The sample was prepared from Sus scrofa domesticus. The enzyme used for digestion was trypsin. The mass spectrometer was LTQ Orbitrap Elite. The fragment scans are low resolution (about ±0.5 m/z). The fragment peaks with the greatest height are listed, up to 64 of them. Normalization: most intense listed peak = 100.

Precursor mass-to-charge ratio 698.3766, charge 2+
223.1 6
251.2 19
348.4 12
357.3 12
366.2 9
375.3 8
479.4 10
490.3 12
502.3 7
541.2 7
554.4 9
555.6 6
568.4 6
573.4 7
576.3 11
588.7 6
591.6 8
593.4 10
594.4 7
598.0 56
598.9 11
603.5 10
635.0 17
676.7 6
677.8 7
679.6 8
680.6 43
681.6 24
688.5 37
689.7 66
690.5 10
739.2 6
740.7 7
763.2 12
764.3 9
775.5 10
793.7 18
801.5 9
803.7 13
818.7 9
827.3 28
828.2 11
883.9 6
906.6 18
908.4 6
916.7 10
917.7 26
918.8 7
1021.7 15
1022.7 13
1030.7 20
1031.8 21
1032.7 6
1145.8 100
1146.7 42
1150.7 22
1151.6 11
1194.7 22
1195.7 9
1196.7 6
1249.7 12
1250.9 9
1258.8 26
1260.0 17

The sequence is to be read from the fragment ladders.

Precursor: m/z 698.3766; charge: 2+; neutral mass: 1394.739 Da.

Start at 19.018 (water plus a proton) and follow the y series from the C-terminus:
y ion 375.3: +356.3 = a gap that this step does not resolve
y ion 490.3: +115.0 = D
y ion 603.5: +113.2 = L/I
y ion 803.7: +200.2 = a gap that may be A + E, or L/I + S, or T + V (this step gives no order)
y ion 917.7: +114.0 = N
y ion 1030.7: +113.0 = L/I
y ion 1145.8: +115.1 = D
y ion 1258.8: +113.0 = L/I
Last y -> MH+ (whole peptide): 136.9 = H

b series from the N-terminal end, starting value H+ (1.007):
b2 251.2: +250.2 = a gap that may be H + L/I, or S + Y (this step gives no order)
b3 366.2: +115.0 = D
b4 479.4: +113.2 = L/I
b5 593.4: +114.0 = N
b6 680.6: +87.2 = S
b7 793.7: +113.1 = L/I
b8 906.6: +112.9 = L/I
b9 1021.7: +115.1 = D
b10 1150.7: +129.0 = E
b11 1249.7: +99.0 = V
From the last b ion to the whole peptide (MH+ - H2O): 128.0 = K/Q

Answer: the peptide is HLDLNSIIDEVK, with calculated mass 1394.741 Da. The mass differences alone cannot distinguish L from I or K from Q.

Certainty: high
Explained peaks: 251.2 b(2), 348.4 b(3)-H2O, 357.3 y(3)-H2O, 366.2 b(3), 375.3 y(3), 479.4 b(4), 490.3 y(4), 573.4 y(10)++, 593.4 b(5), 603.5 y(5), 680.6 b(6), 681.6 b(6) isotope, 689.7 p-H2O++, 775.5 b(7)-H2O, 793.7 b(7), 803.7 y(7), 906.6 b(8), 917.7 y(8), 918.8 y(8) isotope, 1021.7 b(9), 1030.7 y(9), 1145.8 y(10), 1146.7 y(10) isotope, 1150.7 b(10), 1151.6 b(10) isotope, 1249.7 b(11), 1250.9 b(11) isotope, 1258.8 y(11), 1260.0 y(11) isotope